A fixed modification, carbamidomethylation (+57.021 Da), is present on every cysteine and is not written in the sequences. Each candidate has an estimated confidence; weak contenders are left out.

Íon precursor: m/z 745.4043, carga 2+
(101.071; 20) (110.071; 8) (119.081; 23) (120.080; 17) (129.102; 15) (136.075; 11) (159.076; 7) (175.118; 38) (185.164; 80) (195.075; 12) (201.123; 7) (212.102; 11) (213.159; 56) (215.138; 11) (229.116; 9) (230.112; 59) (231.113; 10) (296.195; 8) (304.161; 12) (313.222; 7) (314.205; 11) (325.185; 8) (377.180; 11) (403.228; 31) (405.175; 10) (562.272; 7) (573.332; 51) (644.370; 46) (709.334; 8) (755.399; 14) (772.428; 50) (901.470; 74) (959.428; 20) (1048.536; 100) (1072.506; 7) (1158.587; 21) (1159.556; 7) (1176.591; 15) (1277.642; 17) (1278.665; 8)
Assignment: VLTQFEQAGIVER
Estimated confidence: 0.99
Not ruled out: none
Modified residues: none
Formula: C66H108N18O21
Matched intensity: 83%
Cleavages seen: 10 of 12
Residues whose order the peaks leave open: V1-L2, G9-I10
Fragment ions: y1 175.118, y2 304.161, y3 403.228, y5 573.332, y6 644.370, y7 772.428, y8 901.470, y9 1048.536, y10 1176.591, y11 1277.642, b2 213.159, b3 314.205, y7-NH3 755.399, y10-H2O 1158.587, b3-H2O 296.195, a2 185.164, int(VE-CO) 201.123, int(TQ-H2O) 212.102, int(LT) 215.138, int(VE) 229.116, int(TQ) 230.112, int(TQF) 377.180, int(QFE) 405.175, immonium Q 101.071, immonium F 120.080

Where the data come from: The peptides come from proteins digested with trypsin. Data were collected on Q Exactive. These are deconvoluted peaks, so an ion of higher charge, the precursor included, can appear at its 1+ m/z.